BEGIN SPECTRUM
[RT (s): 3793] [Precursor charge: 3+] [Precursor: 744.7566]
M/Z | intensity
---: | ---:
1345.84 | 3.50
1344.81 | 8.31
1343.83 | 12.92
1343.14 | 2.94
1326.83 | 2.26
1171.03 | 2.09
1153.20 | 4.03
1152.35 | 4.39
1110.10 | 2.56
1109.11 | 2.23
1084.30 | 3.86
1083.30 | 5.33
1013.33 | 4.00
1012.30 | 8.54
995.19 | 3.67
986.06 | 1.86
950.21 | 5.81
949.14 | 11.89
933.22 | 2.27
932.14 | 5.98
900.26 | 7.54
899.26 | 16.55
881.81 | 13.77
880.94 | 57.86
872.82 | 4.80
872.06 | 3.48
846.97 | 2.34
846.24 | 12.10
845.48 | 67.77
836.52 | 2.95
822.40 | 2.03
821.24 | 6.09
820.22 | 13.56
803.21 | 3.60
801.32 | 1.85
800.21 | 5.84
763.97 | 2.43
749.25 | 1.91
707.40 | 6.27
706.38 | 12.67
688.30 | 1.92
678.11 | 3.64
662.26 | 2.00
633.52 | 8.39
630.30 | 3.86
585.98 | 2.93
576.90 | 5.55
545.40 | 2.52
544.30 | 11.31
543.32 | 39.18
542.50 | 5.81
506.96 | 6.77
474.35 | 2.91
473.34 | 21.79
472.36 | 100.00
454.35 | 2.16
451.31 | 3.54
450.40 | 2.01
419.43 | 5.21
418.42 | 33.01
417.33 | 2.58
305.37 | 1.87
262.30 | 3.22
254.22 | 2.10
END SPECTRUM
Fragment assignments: y_4 472.36, y_5 543.32, y_6 706.38, y_7 820.22, y_8 949.14, b_1 418.42, b_3 630.30, b_5 800.21, b_7 1012.30, b_8 1083.30, b_13(2+) 845.48, b_14(2+) 880.94, y_7-NH3 803.21, b_10-H2O(2+) 633.52, b_1 isotope 419.43, y_4 isotope 473.34, y_5 isotope 544.30, y_6 isotope 707.40, b_5 isotope 801.32, y_7 isotope 821.24, y_8 isotope 950.21, b_7 isotope 1013.33, b_8 isotope 1084.30
Proposed sequence: [iTRAQ8plex]-LPN[Deamidated]GLVIASLENYAPLSR (fairly high)
PTMs: an iTRAQ 8-plex tag on the N-terminus and deamidation on N3
Precursor error: +0.5 ppm
Backbone bonds with an ion: 10 of 17
Precursor neutral mass: 2231.248 Da
Order taken from the database: P2-N3, G4-L5, V6-I7, S9-L10, P15-R18

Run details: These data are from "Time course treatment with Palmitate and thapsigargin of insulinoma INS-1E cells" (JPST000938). Source organism: Rattus rattus. Recorded for this sample: material: INS-1E insulinoma cells; strain: INS-1E. The proteins underwent trypsin digestion. The spectra come from LTQ Orbitrap Velos, and fragmentation was by CID. Fragments were measured at unit resolution, so match them within 0.5 m/z.